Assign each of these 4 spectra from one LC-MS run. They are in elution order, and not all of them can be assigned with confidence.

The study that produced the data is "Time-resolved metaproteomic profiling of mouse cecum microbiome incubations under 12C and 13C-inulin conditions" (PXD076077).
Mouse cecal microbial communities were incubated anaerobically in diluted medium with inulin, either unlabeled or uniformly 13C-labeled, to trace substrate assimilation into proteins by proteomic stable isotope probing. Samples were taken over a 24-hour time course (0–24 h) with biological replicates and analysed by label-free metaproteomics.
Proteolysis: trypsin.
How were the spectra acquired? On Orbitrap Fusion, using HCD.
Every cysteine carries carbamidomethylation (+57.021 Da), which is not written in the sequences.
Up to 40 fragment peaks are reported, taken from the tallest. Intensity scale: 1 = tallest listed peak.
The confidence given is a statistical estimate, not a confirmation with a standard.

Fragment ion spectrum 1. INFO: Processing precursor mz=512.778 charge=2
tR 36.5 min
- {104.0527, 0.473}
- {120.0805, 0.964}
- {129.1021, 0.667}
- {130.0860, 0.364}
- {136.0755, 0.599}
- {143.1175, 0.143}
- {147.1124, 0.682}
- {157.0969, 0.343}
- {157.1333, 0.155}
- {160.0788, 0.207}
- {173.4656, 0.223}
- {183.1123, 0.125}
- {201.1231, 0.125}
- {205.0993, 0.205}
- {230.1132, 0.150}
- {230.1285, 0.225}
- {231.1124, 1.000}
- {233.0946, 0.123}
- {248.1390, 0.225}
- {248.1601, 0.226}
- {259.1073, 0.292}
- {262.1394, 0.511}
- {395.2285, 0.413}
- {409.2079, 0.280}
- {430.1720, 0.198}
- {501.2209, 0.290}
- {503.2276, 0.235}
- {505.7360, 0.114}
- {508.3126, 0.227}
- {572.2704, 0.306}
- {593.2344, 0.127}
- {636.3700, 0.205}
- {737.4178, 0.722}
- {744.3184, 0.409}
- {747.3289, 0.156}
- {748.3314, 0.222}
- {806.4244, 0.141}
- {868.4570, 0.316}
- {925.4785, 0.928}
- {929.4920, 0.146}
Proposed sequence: VGMTQIFTK (99%)
Modified residues: none
Calculated monoisotopic mass: 1023.5423 Da
Explained intensity: 52%
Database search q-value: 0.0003
Neutral mass: 1023.541 Da
What each peak is: 104.05 imm. M | 120.08 imm. F | 129.10 a2 | 130.09 y1-NH3 | 147.11 y1 | 157.10 b2 | 205.10 internal MT-CO | 230.11 internal TQ | 233.09 internal MT | 248.16 y2 | 395.23 y3 | 508.31 y4 | 636.37 y5 | 737.42 y6 | 868.46 y7 | 925.48 y8

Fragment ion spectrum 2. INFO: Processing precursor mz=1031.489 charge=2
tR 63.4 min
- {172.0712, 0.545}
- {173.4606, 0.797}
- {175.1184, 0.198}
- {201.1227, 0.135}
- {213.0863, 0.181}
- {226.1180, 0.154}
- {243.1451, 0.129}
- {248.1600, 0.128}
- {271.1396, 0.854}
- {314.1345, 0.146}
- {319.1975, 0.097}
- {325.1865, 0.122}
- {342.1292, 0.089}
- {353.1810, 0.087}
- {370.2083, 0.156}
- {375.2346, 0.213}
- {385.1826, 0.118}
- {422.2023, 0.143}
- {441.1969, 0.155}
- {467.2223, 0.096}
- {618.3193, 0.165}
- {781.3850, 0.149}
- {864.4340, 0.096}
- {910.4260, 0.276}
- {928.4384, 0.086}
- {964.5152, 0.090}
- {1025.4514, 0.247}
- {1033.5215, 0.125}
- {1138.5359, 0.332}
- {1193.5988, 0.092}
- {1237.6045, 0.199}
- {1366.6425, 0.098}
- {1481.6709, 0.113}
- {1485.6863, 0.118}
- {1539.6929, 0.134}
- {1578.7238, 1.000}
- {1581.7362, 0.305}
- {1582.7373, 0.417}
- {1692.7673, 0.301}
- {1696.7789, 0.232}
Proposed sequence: GNVVNPDEVIDEYGADSLR (99%)
Modified residues: none
Calculated monoisotopic mass: 2060.9651 Da
Explained intensity: 63%
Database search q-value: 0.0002
Neutral mass: 2060.963 Da
What each peak is: 172.07 b2 | 175.12 y1 | 201.12 internal SL | 213.09 internal PD | 243.15 a3 | 271.14 b3 | 342.13 internal PDE | 353.18 b4-NH3 | 370.21 b4 | 375.23 y3 | 441.20 internal PDEV | 467.22 b5-NH3 | 618.32 y6 | 781.39 y7 | 910.43 y8 | 1025.45 y9 | 1138.54 y10 | 1237.60 y11 | 1366.64 y12 | 1481.67 y13 | 1578.72 y14 | 1692.77 y15

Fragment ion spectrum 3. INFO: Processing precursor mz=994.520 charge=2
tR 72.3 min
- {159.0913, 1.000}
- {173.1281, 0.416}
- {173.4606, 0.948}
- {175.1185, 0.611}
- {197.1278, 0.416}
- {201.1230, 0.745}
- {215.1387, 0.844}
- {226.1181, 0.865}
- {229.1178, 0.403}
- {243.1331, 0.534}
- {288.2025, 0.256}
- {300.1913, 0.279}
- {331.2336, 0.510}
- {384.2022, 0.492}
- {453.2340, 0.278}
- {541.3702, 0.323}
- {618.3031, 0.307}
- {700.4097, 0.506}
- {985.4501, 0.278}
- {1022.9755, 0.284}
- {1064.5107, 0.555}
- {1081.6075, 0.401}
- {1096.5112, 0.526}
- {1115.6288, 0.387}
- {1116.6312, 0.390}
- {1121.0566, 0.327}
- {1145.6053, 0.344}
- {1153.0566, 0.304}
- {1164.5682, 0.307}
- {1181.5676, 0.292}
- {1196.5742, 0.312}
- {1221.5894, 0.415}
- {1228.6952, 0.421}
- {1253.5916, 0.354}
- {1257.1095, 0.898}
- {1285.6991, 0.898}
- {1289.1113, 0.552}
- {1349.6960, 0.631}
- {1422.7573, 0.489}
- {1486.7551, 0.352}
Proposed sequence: TVVWNGPM(ox)GVFENPILAK (55%)
Neutral mass: 1987.025 Da
What each peak is: 159.09 imm. W | 173.13 a2 | 201.12 b2 | 300.19 b3 | 331.23 y3 | 541.37 y5

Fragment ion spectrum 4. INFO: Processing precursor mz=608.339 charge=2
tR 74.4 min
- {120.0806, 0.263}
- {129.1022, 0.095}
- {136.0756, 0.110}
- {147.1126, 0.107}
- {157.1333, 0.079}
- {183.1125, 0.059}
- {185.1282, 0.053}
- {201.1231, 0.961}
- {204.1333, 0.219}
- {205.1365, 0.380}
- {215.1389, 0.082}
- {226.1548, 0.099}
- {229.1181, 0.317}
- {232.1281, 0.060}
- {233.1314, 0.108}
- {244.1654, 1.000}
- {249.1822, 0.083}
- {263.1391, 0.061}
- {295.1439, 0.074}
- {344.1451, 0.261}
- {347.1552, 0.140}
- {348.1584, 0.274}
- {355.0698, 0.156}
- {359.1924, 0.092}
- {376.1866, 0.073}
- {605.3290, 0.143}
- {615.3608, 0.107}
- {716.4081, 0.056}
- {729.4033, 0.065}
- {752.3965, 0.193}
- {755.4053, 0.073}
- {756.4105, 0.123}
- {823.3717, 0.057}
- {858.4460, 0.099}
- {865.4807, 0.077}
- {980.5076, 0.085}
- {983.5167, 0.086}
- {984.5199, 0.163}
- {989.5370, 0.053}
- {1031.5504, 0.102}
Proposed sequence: not identified
Neutral mass: 1214.663 Da